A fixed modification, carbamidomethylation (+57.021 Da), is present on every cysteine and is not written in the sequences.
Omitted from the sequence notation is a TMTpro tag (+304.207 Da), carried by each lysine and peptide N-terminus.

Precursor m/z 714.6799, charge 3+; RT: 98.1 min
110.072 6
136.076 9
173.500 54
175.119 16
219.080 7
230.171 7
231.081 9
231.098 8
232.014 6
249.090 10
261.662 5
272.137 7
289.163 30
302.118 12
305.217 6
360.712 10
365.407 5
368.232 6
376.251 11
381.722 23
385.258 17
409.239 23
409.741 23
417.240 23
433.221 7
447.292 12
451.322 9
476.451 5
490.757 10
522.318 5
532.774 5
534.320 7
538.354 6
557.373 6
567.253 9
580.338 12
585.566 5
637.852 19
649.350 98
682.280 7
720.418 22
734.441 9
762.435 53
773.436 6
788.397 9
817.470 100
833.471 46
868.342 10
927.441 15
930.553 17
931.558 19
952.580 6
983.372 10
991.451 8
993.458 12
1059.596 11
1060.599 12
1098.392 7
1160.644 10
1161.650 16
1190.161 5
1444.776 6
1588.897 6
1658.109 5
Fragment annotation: immonium Y 136.076; y1 175.119; y2-NH3 272.137; y2 289.163; intact tag 305.217; b2-NH3 557.373; y4 567.253; b7^2 580.338; b8^2 637.852; y5 682.280; b11^2 788.397; y7 868.342; b13^2 927.441; y8 983.372; y9 1098.392
Leading candidate: IRLEEVDDADDYDNR
Match probability: 99%
Modifications: only the fixed ones
Calculated monoisotopic mass: 2141.0197 Da
Precursor mass error: -0.9 ppm
Intensity explained: 18%
Backbone bonds with an ion: 7 of 14
Taxon: Mus musculus
Apparently also in the isolation window: AASDIAM[+15.9949]TELPPTHPIR (3+, m/z 714.05): y3 385.258; b2 447.292; y4 522.318; b3 534.320; b4 649.350; y6 720.418; b5 762.435; y7 817.470; b6 833.471; y8 930.553; y9 1059.596; y10 1160.644

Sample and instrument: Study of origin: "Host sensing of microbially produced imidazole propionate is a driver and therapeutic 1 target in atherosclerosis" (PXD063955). The biological material was derived from Mus musculus. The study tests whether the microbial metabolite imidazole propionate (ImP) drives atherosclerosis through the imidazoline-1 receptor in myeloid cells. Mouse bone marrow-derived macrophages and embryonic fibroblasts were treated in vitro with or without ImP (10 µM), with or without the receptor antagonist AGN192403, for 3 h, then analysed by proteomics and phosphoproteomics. Proteolysis: trypsin. Instrument: Orbitrap Fusion, HCD.